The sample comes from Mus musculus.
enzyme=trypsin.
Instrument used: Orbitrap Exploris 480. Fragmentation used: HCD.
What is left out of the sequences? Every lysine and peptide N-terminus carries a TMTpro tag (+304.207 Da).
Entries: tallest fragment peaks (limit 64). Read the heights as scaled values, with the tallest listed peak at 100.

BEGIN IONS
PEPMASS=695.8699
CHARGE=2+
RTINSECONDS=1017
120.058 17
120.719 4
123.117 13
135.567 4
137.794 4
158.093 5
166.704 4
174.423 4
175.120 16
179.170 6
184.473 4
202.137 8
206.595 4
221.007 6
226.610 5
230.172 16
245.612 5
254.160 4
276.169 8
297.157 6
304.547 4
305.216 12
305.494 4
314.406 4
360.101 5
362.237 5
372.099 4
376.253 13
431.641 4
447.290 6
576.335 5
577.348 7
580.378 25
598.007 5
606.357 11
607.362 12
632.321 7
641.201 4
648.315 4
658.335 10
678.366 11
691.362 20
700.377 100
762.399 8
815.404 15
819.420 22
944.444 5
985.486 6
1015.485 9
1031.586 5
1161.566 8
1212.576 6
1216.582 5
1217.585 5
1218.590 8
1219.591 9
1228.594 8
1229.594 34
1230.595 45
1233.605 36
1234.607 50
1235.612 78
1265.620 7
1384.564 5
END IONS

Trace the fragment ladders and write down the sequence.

The precursor, m/z 695.8699 with charge state 2+, has neutral mass 1389.725 Da.

For the y series, read from the C-terminus and start from water plus a proton (19.018):
y1 175.120: +156.102 = R
y2 276.169: +101.049 = T
y? 700.377: +424.208 = residues not identified by this step
y? 815.404: +115.027 = D
y? 944.444: +129.040 = E
y? 1015.485: +71.041 = A
What remains between the final y ion and the whole peptide (MH+)? 375.25 = A with the terminal +304.21

b-ion series, N-terminus onward, starting at 1.007 (a proton):
b1 376.253: +375.246 = A with the terminal +304.21
b2 447.290: +71.037 = A
b3 576.335: +129.045 = E
b4 691.362: +115.027 = D
b5 762.399: +71.037 = A
b6 819.420: +57.021 = G

b 819.420 plus y 276.169 differs from the neutral mass plus two protons by 296.15 = residues not identified by this step

Sequence with mass gaps: AAEDAG(296.15 Da)TR.

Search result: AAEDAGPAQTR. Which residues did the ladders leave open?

The gap of 296.15 is PAQ, calculated 296.148.
Peptide mass: 1389.717 Da (calculated).

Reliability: confident
Assignments: y7 (700.377), b6 (819.420), b4 (691.362), y1 (175.120), y8 (815.404), b1 (376.253), tag ion (305.216), y10 (1015.485), y2 (276.169), b5 (762.399), internal-PAQ (297.157), b2 (447.290), y9 (944.444), b3 (576.335), y1-NH3 (158.093)